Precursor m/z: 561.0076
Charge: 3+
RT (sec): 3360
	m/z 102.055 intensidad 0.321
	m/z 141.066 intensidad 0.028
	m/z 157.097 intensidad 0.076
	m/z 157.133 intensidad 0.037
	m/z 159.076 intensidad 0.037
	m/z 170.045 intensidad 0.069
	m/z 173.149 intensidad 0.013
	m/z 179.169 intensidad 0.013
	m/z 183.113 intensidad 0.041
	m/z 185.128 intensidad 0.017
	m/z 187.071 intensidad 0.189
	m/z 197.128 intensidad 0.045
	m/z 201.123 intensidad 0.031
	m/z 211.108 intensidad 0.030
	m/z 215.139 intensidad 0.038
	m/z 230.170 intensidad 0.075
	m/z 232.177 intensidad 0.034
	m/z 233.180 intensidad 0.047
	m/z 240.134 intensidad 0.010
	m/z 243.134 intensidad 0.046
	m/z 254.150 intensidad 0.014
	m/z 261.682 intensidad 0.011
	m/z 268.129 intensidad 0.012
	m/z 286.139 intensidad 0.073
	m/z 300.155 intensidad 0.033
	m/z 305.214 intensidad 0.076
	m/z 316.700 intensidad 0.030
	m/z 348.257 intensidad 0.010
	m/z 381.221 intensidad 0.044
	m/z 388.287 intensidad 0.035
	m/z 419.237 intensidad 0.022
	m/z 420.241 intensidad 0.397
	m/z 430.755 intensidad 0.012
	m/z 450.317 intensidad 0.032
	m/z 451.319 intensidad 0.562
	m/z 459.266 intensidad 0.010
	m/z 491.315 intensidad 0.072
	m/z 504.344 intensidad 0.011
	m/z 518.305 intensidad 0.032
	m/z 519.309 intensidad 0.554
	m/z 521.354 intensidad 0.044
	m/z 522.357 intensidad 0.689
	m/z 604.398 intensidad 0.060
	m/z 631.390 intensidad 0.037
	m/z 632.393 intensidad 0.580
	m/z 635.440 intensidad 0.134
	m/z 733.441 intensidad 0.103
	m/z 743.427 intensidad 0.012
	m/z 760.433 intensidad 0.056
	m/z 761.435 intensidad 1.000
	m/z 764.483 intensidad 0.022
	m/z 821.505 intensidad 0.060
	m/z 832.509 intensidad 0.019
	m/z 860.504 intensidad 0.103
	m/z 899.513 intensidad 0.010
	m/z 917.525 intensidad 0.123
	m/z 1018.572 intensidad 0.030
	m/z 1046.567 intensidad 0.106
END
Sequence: (+304.21)-DVLEVGELAK(+304.21), probability 99%
Elemental formula: C63[13C]14H131N13[15N]4O23
Theoretical neutral mass: 1679.9955 Da
Mass error: +3.3 ppm
Intensity explained: 88%
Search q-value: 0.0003
Protein match: N-alpha-acetyltransferase 50 (NAA50, Q9GZZ1)
Location: 38-47
Protein's organism: Homo sapiens
Ions assigned:
102.055 → immonium E
157.097 → internal-VG
157.133 → internal-LA-CO
159.076 → internal-GE-CO
185.128 → internal-LA
187.071 → internal-GE
215.139 → internal-LE-CO
243.134 → internal-LE
261.682 → y2(2+)
268.129 → internal-EVG-H2O
286.139 → internal-EVG
300.155 → internal-GEL
305.214 → tag ion
420.241 → b1
451.319 → y1
491.315 → a2
504.344 → y2-H2O
519.309 → b2
522.357 → y2
604.398 → a3
631.390 → y9(2+)
632.393 → b3
635.440 → y3
733.441 → a4
743.427 → b4-H2O
761.435 → b4
764.483 → y4
821.505 → y5
832.509 → a5
860.504 → b5
899.513 → b6-H2O
917.525 → b6
1018.572 → a7
1046.567 → b7

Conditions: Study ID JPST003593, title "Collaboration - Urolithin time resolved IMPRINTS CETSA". The sample originates from Homo sapiens. The sample: strain: HEK293; material: cells; fraction: 8. The proteins were cleaved with trypsin. MS/MS on Q Exactive, fragmentation by HCD.